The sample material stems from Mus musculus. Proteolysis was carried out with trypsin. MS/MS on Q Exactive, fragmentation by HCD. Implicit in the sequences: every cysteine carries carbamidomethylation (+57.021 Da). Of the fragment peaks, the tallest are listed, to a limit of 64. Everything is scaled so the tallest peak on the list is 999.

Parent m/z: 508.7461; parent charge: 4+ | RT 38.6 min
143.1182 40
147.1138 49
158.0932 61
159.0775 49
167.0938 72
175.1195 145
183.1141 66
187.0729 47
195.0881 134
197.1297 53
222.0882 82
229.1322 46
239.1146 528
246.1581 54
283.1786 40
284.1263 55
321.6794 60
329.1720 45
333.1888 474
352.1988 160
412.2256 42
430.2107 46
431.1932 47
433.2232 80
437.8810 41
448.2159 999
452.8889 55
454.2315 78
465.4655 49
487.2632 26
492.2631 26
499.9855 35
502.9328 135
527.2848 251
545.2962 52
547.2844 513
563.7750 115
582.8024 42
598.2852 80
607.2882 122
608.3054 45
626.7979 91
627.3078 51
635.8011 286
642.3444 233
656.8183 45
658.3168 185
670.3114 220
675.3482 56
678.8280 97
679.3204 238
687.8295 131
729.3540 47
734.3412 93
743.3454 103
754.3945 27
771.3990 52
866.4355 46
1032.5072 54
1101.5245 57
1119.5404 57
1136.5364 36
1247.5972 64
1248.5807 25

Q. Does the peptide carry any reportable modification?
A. No modifications to list.

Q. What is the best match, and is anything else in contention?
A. THLENNRFGGSGSQVDSAR - 99%

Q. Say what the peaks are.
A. y1-NH3 (158.09); int(SA) (159.08); y1 (175.12); y2-NH3 (229.13); b2 (239.11); y2 (246.16); y6-H2O++ (329.17); y3 (333.19); b3 (352.20); y4-NH3 (431.19); b7++ (433.22); y4 (448.22); y5 (547.28); b10++ (563.78); b11-H2O++ (598.29); b11++ (607.29); b12-H2O++ (626.80); b12++ (635.80); y6-NH3 (658.32); b13-H2O++ (670.31); y6 (675.35); b13++ (679.32); b14-H2O++ (734.34); b14++ (743.35)

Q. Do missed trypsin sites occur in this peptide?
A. 1 altogether: after R7.

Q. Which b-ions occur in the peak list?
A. b2, b3, b7, b10, b11, b12, b13 and b14.